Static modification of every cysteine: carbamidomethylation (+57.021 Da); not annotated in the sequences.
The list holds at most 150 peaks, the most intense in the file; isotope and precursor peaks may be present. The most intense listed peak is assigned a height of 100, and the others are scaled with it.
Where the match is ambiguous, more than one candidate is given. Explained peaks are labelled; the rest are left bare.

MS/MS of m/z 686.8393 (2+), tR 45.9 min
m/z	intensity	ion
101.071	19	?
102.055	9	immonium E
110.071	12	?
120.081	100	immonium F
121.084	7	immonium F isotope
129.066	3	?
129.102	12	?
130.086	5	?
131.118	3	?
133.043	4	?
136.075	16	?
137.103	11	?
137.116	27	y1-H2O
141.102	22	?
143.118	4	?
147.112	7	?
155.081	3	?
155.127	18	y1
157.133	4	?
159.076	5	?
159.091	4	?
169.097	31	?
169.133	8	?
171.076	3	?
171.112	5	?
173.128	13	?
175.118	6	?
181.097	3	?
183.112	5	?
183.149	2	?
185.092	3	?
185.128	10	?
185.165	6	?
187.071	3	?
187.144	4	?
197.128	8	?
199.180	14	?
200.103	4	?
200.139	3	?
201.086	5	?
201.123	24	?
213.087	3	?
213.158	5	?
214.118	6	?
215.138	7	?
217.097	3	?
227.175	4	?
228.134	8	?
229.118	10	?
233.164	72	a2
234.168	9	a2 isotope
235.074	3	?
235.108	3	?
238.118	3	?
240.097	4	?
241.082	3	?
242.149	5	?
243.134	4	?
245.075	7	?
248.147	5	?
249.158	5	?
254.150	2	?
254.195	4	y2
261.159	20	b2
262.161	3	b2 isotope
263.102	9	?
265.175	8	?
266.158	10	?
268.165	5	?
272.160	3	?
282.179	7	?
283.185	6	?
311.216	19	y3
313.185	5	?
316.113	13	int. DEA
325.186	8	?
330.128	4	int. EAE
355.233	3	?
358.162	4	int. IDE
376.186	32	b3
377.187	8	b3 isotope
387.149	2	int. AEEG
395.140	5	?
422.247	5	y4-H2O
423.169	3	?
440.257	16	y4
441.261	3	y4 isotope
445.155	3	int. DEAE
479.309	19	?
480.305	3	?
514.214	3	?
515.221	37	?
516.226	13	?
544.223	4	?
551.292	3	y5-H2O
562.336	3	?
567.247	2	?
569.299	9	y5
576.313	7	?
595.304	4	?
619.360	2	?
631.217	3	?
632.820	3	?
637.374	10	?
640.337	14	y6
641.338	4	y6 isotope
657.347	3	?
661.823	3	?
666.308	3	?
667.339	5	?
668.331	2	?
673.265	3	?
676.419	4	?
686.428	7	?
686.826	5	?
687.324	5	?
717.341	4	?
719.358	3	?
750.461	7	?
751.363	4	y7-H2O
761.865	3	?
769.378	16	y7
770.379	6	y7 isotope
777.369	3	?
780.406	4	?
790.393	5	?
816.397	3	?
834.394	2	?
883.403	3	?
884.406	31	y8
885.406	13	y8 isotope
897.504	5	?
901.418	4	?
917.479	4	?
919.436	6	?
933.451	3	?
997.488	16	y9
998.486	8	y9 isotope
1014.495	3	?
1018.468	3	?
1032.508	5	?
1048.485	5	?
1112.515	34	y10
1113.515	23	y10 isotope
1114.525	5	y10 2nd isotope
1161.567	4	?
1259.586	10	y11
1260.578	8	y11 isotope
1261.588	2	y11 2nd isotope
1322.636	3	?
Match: IFDIDEAEEGVK(+8.01)
How sure: very strong
Modified residues: a heavy SILAC label on K12
Formula: C54[13C]6H93N11[15N]2O23
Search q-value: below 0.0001
Source protein: Eukaryotic translation initiation factor 2 subunit 2 (EIF2S2, P20042)
Residues: 88-99
Organism: Homo sapiens
Observed mass: 1371.664 Da
Order not shown by the fragments: none

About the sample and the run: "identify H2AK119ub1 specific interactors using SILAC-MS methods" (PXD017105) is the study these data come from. The biological source of the sample is Homo sapiens. Sample conditions: strain: HEK293T; material: nuclear extract pull-down; extract: mononucleosome pull-down, in-gel digest; bait: H2AK119ub1 mononucleosome and unmodified H2A mononucleosome mixed. Enzyme used for proteolysis: trypsin. Instrument = Q Exactive; fragmentation = HCD.